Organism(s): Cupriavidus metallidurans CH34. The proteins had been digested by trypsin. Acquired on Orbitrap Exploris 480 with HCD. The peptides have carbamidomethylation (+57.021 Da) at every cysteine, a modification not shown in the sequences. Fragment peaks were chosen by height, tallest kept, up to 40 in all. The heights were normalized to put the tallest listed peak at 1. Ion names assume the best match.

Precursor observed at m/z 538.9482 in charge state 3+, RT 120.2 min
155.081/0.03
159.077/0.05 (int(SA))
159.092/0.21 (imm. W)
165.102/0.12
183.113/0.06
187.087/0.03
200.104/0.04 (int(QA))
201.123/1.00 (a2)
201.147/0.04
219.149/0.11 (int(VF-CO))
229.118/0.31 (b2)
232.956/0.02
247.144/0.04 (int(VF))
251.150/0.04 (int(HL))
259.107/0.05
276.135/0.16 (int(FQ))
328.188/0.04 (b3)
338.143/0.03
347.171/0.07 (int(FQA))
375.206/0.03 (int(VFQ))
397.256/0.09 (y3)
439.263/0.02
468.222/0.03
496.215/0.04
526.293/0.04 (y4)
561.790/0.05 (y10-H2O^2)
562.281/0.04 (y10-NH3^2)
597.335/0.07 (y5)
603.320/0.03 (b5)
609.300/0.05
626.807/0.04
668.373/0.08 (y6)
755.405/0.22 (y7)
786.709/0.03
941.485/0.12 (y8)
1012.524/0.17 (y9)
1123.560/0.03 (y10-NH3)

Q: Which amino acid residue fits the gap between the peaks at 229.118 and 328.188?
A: gap=99.070; residue=valine (V); residue mass=99.068

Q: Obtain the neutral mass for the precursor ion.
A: By the relation M = (m/z − 1.00728) × 3, M is 1613.823 Da.

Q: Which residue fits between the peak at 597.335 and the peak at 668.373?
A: Between the peaks lies a gap of 71.038, matching alanine (A), for which the residue mass is 71.037.

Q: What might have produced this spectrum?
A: DLVFQAWSAAEHLK (confidence 99%)

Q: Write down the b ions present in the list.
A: b2, b3 and b5.